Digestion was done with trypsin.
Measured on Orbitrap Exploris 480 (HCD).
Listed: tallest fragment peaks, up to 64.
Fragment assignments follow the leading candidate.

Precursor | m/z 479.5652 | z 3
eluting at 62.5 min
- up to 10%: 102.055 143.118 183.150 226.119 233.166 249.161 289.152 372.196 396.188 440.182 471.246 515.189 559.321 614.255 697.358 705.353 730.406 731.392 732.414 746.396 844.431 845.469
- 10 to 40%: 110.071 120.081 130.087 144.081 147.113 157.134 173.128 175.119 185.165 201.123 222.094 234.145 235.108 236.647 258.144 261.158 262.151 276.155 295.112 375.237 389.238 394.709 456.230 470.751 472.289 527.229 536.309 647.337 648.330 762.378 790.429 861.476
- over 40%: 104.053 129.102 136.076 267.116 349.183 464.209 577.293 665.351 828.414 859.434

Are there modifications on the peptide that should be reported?
The answer is no.

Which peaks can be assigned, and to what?
  110.071 imm(H)
  120.081 imm(F)
  136.076 imm(Y)
  175.119 y1
  235.108 a2
  236.647 y4^2+
  262.151 y2
  375.237 y3
  472.289 y4
  515.189 b4
  559.321 y5
  614.255 b5

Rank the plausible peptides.
DFDHVYTSPLSR
Assignment confidence: confident
Further peaks fit a co-eluting peptide: MYEFLEK [z=2] - y1 147.113, y2 276.155, b2 295.112, y3 389.238, y4 536.309, y5 665.351, y6 828.414